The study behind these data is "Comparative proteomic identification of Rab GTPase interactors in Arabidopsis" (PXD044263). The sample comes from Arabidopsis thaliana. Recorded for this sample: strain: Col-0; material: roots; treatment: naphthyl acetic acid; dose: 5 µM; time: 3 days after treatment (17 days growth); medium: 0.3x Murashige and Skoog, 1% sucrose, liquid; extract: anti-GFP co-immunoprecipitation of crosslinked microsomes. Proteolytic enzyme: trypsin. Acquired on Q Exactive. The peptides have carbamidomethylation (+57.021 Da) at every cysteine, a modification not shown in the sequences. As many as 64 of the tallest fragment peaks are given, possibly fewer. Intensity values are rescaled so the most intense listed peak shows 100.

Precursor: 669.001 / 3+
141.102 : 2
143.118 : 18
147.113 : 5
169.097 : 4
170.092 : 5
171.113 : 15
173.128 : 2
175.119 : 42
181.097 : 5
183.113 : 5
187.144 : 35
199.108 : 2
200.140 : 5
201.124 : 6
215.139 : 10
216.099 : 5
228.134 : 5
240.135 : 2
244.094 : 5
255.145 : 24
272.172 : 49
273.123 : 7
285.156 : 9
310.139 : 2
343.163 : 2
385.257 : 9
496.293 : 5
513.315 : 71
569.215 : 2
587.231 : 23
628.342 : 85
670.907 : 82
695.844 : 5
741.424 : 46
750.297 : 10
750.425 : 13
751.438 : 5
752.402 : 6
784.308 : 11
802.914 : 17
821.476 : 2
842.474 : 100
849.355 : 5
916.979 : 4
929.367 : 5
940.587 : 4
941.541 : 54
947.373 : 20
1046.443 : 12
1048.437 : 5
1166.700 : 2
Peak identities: 175.12 y1+ +R; 272.17 y2+ +P; 385.26 y3+ +I; 513.32 y4+ +Q; 628.34 y5+ +D; 741.42 y6+ +L; 842.47 y7+ +T; 941.54 y8+ +V; 216.10 b3+ +GGT; 255.15 y2-NH3+; 496.29 y4-NH3+; 784.31 b9-H2O+; 947.37 b10-H2O+; 1046.44 b11-H2O+; 171.11 int TP-CO; 173.13 int VT-CO; 181.10 int TP-H2O; 183.11 int VT-H2O; 187.14 int TL-CO; 199.11 int TP; 201.12 int VT; 215.14 int TL; 244.09 int DQ; 587.23 int PTESGD
Best match: GGTPTESGDYVVTLDQIPR, high, 99%
Molecular formula: C86H137N23O32
Calculated monoisotopic mass: 2003.9800 Da
Share of listed intensity explained: 73%
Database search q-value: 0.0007
Neutral mass: 2003.981 Da